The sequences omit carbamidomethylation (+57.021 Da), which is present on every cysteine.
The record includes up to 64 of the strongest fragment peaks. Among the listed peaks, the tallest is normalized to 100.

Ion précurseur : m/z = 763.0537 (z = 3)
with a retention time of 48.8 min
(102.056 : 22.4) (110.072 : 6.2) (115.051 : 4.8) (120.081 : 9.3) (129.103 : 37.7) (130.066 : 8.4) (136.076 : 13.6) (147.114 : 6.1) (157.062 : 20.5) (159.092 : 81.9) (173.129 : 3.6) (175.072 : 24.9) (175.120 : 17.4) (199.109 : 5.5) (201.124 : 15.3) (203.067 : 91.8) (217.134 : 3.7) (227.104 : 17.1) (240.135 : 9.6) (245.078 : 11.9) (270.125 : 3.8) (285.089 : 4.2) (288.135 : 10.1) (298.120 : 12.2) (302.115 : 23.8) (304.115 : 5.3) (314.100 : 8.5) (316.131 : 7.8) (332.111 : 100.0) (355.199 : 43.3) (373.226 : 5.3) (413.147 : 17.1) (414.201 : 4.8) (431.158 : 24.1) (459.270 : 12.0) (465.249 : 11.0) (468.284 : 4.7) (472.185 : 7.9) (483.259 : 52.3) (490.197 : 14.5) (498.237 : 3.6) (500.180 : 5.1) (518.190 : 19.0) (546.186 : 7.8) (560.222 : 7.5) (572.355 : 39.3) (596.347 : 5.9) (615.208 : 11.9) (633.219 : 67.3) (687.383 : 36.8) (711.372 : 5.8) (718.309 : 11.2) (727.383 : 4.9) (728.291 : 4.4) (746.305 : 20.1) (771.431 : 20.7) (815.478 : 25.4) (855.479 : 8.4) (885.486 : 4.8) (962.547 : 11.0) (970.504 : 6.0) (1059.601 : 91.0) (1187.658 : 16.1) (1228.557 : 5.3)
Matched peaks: imm. E at 102.056 | imm. F at 120.081 | imm. W at 159.092 | a2 at 175.072 | y1 at 175.120 | internal-PE-CO at 199.109 | b2 at 203.067 | internal-PE at 227.104 | internal-DE at 245.078 | internal-EW-CO at 288.135 | internal-EW-H2O at 298.120 | internal-WD at 302.115 | a3 at 304.115 | b3-H2O at 314.100 | internal-EW at 316.131 | b3 at 332.111 | internal-PEK at 355.199 | internal-PFK at 373.226 | internal-DEW-H2O at 413.147 | internal-DEW at 431.158 | y4 at 459.270 | internal-IPEK at 468.284 | internal-PEKQ at 483.259 | a4 at 490.197 | b4-H2O at 500.180 | b4 at 518.190 | internal-DEWD at 546.186 | y5 at 572.355 | b5-H2O at 615.208 | b5 at 633.219 | y6 at 687.383 | a6 at 718.309 | internal-PEKQPF at 727.383 | b6-H2O at 728.291 | b6 at 746.305 | y13++ at 771.431 | y7 at 815.478 | y15++ at 885.486 | y8 at 962.547 | y9 at 1059.601 | y10 at 1187.658 | b10 at 1228.557
Proposed sequence: SDEWDIPEKQPFKDLGNLR (confidence 99%)
Modified residues: none
Chemical formula: C102H155N27O33
Precursor error: +4.9 ppm
Share of listed intensity explained: 84%
Precursor neutral mass: 2286.139 Da
Order not shown by the fragments: S1-D2, P7-K9, G16-L18

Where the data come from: Derived from Homo sapiens. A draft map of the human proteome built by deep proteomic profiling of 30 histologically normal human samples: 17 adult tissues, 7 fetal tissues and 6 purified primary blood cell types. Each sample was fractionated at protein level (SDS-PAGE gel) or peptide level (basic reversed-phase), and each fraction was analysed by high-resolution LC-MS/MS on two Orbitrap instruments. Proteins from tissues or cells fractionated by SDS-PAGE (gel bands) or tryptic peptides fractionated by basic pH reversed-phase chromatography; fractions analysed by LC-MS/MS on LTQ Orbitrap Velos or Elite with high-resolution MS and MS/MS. The sample: clinical group: histologically normal; time: adult; material: B cells; extract: basic reversed-phase peptide fractionation; method: basic reversed-phase fractionation, LTQ Orbitrap Velos; fraction: 25. Fragmentation was carried out by HCD.